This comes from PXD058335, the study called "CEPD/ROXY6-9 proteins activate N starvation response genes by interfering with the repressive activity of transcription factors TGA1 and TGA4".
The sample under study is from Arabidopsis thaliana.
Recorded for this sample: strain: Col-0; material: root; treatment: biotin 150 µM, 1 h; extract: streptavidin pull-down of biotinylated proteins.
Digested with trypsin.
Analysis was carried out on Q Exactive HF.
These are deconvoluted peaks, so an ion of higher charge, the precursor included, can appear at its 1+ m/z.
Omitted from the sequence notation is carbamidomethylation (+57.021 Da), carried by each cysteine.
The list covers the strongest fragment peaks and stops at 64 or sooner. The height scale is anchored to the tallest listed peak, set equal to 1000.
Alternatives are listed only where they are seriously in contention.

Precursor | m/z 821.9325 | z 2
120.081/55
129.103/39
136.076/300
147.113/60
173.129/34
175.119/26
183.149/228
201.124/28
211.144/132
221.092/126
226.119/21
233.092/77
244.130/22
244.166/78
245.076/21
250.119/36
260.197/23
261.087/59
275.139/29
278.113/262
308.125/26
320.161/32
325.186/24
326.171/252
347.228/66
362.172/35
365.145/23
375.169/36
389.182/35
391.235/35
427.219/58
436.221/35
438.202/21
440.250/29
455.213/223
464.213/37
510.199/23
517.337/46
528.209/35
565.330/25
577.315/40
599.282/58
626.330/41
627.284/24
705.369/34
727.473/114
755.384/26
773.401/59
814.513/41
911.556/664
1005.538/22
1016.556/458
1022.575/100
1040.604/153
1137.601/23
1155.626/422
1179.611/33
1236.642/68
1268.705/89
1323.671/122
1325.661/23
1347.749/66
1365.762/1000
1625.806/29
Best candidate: YNPLDEPSPLGLSLK
Certainty: 90%
Precursor mass error: -6.7 ppm
Share of listed intensity explained: 70%
Bond coverage: 11 of 14
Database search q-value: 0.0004
Order not shown by the fragments: Y1-N2, P9-L10, G11-L12
Marked peaks: 1365.762 [y13], 911.556 [y9], 1155.626 [y11], 136.076 [Imm-Y], 278.113 [b2], 326.171 [int. PLD], 183.149 [int. PL-CO], 455.213 [int. PLDE], 1040.604 [y10], 211.144 [int. PL], 727.473 [y7], 1022.575 [y10-H2O], 1268.705 [y12], 347.228 [y3], 1347.749 [y13-H2O], 147.113 [y1], 261.087 [b2-NH3], 517.337 [y5], 814.513 [y8], 129.103 [y1-H2O], 250.119 [a2], 375.169 [b3], 173.129 [int. LS-CO], 201.124 [int. LS], 325.186 [int. NPL], 1137.601 [y11-H2O], 260.197 [y2], 245.076 [int. DE]